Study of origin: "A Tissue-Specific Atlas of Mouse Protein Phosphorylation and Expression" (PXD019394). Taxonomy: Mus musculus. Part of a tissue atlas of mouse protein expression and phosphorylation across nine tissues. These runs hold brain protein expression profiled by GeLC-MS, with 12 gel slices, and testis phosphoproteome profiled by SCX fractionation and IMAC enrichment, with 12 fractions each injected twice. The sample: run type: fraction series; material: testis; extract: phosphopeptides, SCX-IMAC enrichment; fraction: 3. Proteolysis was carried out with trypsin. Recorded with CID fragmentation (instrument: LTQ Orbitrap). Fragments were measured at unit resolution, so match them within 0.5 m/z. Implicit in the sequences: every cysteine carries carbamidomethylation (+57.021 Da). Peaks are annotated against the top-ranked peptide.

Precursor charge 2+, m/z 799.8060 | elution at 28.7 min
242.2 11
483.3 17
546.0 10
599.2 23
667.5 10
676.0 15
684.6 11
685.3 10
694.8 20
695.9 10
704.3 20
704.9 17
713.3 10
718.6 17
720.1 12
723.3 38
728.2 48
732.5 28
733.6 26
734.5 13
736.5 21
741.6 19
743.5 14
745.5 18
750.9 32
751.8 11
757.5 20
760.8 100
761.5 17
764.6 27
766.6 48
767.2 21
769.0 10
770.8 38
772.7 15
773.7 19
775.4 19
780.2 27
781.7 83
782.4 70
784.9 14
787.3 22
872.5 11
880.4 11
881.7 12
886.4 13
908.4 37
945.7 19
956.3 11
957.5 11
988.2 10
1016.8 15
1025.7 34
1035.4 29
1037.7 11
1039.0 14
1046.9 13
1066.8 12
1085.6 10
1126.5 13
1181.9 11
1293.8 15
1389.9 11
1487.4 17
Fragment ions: 723.3 -> y7+, 713.3 -> y13++, 546.0 -> b4+, 761.5 -> b6+, 1035.4 -> y10-H2O+, 743.5 -> b6-H2O+
Putative peptide: (ac)-MNEENTDGTNGCSK
Probability correct: 0.90
Mass error: -0.6 ppm | Share of listed intensity explained: 9% | Source protein: Probable RNA-binding protein 46 (Rbm46, P86049) | Residues: 1-14 | Precursor neutral mass: 1597.597 Da | Order not shown by the fragments: N2-E4, N5-T6, G8-K14